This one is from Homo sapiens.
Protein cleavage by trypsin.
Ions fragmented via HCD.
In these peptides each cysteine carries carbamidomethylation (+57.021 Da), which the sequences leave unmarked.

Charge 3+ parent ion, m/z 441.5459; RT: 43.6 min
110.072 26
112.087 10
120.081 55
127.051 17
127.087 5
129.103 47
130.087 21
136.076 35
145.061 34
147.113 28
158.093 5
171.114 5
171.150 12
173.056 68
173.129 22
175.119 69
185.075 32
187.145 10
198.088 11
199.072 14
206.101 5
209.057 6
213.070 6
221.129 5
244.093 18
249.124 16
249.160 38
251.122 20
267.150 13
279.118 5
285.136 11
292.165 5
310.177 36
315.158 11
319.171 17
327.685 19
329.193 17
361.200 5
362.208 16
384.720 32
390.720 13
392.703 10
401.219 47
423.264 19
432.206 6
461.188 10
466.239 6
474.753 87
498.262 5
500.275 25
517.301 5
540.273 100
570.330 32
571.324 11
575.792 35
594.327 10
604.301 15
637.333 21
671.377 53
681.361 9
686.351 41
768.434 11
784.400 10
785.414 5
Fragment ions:
y1: 175.12
y3: 517.30
y4++: 327.69
y5++: 401.22
y6++: 474.75
y7++: 540.27
y8++: 575.79
y9++: 604.30
b2: 173.06
b3: 244.09
y1-NH3: 158.09
y3-NH3: 500.28
y4-NH3: 637.33
y4-NH3++: 319.17
y5-NH3: 784.40
y5-NH3++: 392.70
y6-NH3++: 466.24
a2: 145.06
MF-CO internal: 251.12
MF internal: 279.12
FH internal: 285.14
FFH internal: 432.21
imm H: 110.07
imm R-NH3: 112.09
imm F: 120.08
Proposed sequence: DGAMFFHWRR
Confidence in the match: 0.99
Elemental formula: C61H83N19O13S
Calculated mass: 1321.6138 Da
Precursor mass error: +1.5 ppm
Share of listed intensity explained: 51%
Cleavages seen: 8 of 9
Source protein: DNA methyltransferase 1-associated protein 1 (DMAP1, Q9NPF5)
Residues: 107-116
Species: Homo sapiens
Measured neutral mass: 1321.616 Da